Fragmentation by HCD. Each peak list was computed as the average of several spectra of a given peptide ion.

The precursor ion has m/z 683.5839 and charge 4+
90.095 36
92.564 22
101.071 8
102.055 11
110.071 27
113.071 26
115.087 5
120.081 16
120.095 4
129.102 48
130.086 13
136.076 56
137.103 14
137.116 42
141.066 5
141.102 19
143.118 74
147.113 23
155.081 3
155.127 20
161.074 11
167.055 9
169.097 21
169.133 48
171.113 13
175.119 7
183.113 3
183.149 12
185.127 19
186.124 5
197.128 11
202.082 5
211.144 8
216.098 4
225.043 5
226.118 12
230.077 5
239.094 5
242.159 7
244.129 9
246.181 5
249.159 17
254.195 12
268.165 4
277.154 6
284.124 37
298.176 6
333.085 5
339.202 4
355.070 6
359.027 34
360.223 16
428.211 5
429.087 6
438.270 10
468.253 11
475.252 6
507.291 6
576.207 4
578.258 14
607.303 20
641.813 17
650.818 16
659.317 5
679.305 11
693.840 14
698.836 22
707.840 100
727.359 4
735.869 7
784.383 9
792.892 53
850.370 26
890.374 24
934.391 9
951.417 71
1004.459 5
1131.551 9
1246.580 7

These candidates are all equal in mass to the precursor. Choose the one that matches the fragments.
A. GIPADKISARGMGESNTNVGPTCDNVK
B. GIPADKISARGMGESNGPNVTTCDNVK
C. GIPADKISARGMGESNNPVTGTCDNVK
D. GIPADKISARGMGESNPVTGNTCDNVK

D
b and y ions matched in the spectrum: 11 for A, 11 for B, 11 for C and 13 for D.

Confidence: confident
Fragment assignments: 102.055 -> imm. E | 129.102 -> y1-H2O | 130.086 -> y1-NH3 | 143.118 -> a2 | 147.113 -> y1 | 171.113 -> b2 | 246.181 -> y2 | 268.165 -> b3 | 284.124 -> internal PAD | 298.176 -> internal PVT | 333.085 -> internal CDN | 339.202 -> b4 | 360.223 -> y3 | 475.252 -> y4 | 578.258 -> y5 | 679.305 -> y6 | 727.359 -> b15-NH3^2 | 735.869 -> b15^2 | 784.383 -> b16-NH3^2 | 792.892 -> b16^2 | 850.370 -> y8 | 934.391 -> y9-NH3 | 951.417 -> y9